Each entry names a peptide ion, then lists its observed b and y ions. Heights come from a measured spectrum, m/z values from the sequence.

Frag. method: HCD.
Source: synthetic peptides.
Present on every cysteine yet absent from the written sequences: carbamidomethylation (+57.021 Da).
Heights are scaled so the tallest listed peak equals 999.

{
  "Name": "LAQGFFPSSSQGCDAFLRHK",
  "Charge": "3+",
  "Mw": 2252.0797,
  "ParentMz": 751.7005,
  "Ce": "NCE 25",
  "masses": [185.128,313.187,370.208,517.277,664.345,703.336,746.852,795.378,868.912,942.446,970.957,1034.987,1070.505],
  "heights": [106,77,19,41,18,17,55,999,554,225,865,135,61],
  "annotation": ["b2","b3","b4","b5","b6","y12^2+","y13^2+","y14^2+","y15^2+","y16^2+","y17^2+","y18^2+","y19^2+"]
}

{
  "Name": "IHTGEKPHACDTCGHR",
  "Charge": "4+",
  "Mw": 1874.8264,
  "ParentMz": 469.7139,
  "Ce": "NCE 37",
  "masses": [156.593,175.119,185.103,251.150,265.119,312.178,315.642,352.198,369.199,371.815,404.166,416.193,453.171,488.690,508.886,529.230,538.262,542.568,557.219,605.746,623.785,630.278,666.357,669.793,734.314,745.305,754.324,762.825,813.349,905.335,976.372,1113.431,1210.484],
  "heights": [91,526,80,896,101,221,119,38,999,12,46,15,70,75,100,667,31,102,320,391,23,311,10,95,32,204,15,128,33,255,313,66,100],
  "annotation": ["y2^2+","y1","y3^2+","b2","y4^2+","y2","y5^2+","b3","y3","y9^3+","y10^3+","b11^3+","y7^2+","y8^2+","y13^3+","y4","b5","y14^3+","y9^2+","y10^2+","b11^2+","y5","b6","y11^2+","y12^2+","y6","b13^2+","y13^2+","y14^2+","y7","y8","y9","y10"]
}

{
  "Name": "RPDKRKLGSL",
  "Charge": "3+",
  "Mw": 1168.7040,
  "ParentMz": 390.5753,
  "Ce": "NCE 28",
  "masses": [132.102,219.134,254.161,369.188,391.243,401.269,447.785,458.782,476.296,507.309,519.812,673.436,1013.610],
  "heights": [75,37,21,598,82,999,13,12,72,34,80,9,9],
  "annotation": ["y1","y2","b2","b3","b6^2+","y7^2+","b7^2+","y8^2+","b8^2+","y9^2+","b9^2+","y6","y9"]
}

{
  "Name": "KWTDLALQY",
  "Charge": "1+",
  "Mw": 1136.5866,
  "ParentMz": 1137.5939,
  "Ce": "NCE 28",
  "masses": [310.140,315.182,416.229,531.256,607.345,644.340,715.377,722.372,823.420,828.461,956.520],
  "heights": [47,34,87,297,30,306,618,59,37,999,719],
  "annotation": ["y2","b2","b3","b4","y5","b5","b6","y6","y7","b7","b8"]
}

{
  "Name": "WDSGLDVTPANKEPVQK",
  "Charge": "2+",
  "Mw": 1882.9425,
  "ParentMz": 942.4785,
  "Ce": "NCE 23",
  "masses": [275.171,471.293,600.335,663.357,674.278,773.346,791.925,849.439,869.426,874.394,1010.563,1111.611,1210.679,1325.706,1413.664,1609.786],
  "heights": [110,392,105,127,193,236,984,150,244,209,999,607,287,270,259,211],
  "annotation": ["y2","y4","y5","y12^2+","b6","b7","y15^2+","y16^2+","b16^2+","b8","y9","y10","y11","y12","b13","b15"]
}

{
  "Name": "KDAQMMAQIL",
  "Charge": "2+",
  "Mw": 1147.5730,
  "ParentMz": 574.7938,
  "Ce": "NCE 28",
  "masses": [132.102,244.129,245.186,353.157,388.675,452.704,574.265,705.306,776.343,904.402,1017.486],
  "heights": [765,60,431,45,156,68,451,199,243,999,280],
  "annotation": ["y1","b2","y2","b6^2+","b7^2+","b8^2+","b5","b6","b7","b8","b9"]
}

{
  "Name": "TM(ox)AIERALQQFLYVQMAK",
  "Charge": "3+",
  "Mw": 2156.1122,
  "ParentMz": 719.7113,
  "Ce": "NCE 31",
  "masses": [147.113,218.150,249.090,320.127,349.190,359.681,395.200,451.742,477.249,500.270,515.771,576.317,579.800,653.335,709.877,739.381,789.392,791.408,798.440,852.465,862.961,902.476,919.503,955.022,999.533,1030.535,1127.592,1158.594],
  "heights": [221,114,460,240,202,42,154,32,182,36,140,242,258,119,50,537,58,44,51,436,261,266,261,999,264,171,209,127],
  "annotation": ["y1","y2","b2","b3","y3","b6^2+","b7^2+","b8^2+","y4","y8^2+","b9^2+","y5","b10^2+","b11^2+","b12^2+","y6","b7","b13^2+","y13^2+","y7","y14^2+","b8","y15^2+","y16^2+","y8","b9","y9","b10"]
}

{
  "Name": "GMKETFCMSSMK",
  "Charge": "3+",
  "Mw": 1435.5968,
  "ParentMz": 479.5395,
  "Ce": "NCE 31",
  "masses": [147.113,189.069,278.153,292.133,317.164,347.665,365.185,372.148,427.680,445.682,446.207,452.217,547.254,583.258,624.775,694.323,743.288,854.354,890.357,991.405,1120.447],
  "heights": [662,88,260,34,49,28,290,101,24,35,113,893,449,999,226,257,740,60,45,88,74],
  "annotation": ["y1","b2","y2","y5^2+","b3","b6^2+","y3","y6^2+","b7^2+","y7^2+","b4","y4","b5","y5","y10^2+","b6","y6","b7","y7","y8","y9"]
}

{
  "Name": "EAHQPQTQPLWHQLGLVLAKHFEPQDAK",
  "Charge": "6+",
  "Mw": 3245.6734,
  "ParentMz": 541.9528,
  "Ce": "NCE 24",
  "masses": [147.113,218.150,231.121,279.648,333.177,338.146,346.162,390.868,396.685,417.703,428.563,460.715,461.586,466.204,486.233,499.280,518.288,550.280,555.982,558.288,584.625,585.799,598.668,622.320,642.341,644.355,691.316,691.875,744.076,748.417,776.427,776.928,792.363,833.470,876.434,932.976],
  "heights": [117,999,64,444,76,85,181,22,219,29,135,188,139,84,177,48,57,82,31,718,65,317,66,43,512,105,84,203,49,43,682,123,50,50,100,40],
  "annotation": ["y1","y2","y4^2+","y5^2+","y3","b3","b6^2+","y10^3+","b7^2+","y7^2+","y11^3+","b8^2+","y12^3+","b4","y8^2+","y13^3+","y14^3+","y9^2+","y15^3+","y5","b15^3+","y10^2+","y16^3+","b16^3+","y11^2+","y17^3+","b6","y12^2+","y19^3+","y13^2+","y20^3+","y14^2+","b7","y15^2+","b15^2+","b16^2+"]
}

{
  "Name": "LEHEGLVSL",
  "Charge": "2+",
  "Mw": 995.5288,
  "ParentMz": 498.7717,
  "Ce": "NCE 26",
  "masses": [110.071,132.102,219.134,243.134,318.202,340.174,380.193,389.708,433.224,509.235,566.257,679.341,754.409,778.409,865.441,883.452],
  "heights": [8,307,999,11,36,4,38,17,94,55,70,480,11,757,235,14],
  "annotation": ["imm H","y1","y2","b2","y3","b6^2+","b3","b7^2+","b8^2+","b4","b5","b6","y7","b7","b8","y8"]
}

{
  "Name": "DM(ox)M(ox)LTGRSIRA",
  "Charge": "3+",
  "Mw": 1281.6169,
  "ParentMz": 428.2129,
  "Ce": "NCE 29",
  "masses": [223.640,246.156,263.070,301.690,330.201,359.240,380.725,410.105,419.183,437.267,446.272,510.785,523.189,584.302],
  "heights": [4,8,180,7,189,6,628,58,4,885,40,999,6,32],
  "annotation": ["y4^2+","y2","b2","y5^2+","y6^2+","y3","y7^2+","b3","b7^2+","y8^2+","y4","y9^2+","b4","y10^2+"]
}

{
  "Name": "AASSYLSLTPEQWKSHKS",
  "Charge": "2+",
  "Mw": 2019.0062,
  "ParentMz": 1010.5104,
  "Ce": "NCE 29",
  "masses": [143.081,230.114,234.145,317.146,371.204,458.236,480.209,586.331,593.293,680.325,714.367,770.910,772.410,852.441,894.457,895.957,900.469,939.473,957.989,1126.564,1227.612,1340.696,1427.728,1540.812],
  "heights": [39,35,91,53,38,102,151,103,136,55,62,61,80,67,109,58,81,92,226,999,542,199,488,120],
  "annotation": ["b2","b3","y2","b4","y3","y4","b5","y5","b6","b7","y12^2+","y13^2+","y6","y14^2+","b9","y15^2+","y7","y16^2+","b17^2+","y9","y10","y11","y12","y13"]
}

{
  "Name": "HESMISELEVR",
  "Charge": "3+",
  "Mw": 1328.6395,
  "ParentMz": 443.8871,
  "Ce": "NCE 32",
  "masses": [175.119,258.661,267.109,274.187,343.152,354.141,403.230,423.240,485.181,516.314,598.265,645.357,685.297,732.389,814.340,845.473],
  "heights": [394,42,541,733,57,502,721,26,911,950,335,504,90,999,129,30],
  "annotation": ["y1","y4^2+","b2","y2","b6^2+","b3","y3","y7^2+","b4","y4","b5","y5","b6","y6","b7","y7"]
}

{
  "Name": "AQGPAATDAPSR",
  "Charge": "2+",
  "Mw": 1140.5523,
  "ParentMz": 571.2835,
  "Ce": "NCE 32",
  "masses": [175.119,200.103,257.124,262.151,323.661,354.177,359.204,425.214,430.241,443.225,471.736,496.251,535.765,545.268,597.299,646.315,712.326,717.353,783.363,788.390,885.442,942.464],
  "heights": [21,342,119,11,2,13,148,22,449,302,171,24,17,226,5,547,5,393,2,223,298,999],
  "annotation": ["y1","b2","b3","y2","y6^2+","b4","y3","b5","y4","y9^2+","y10^2+","b6","y11^2+","y5","b7","y6","b8","y7","b9","y8","y9","y10"]
}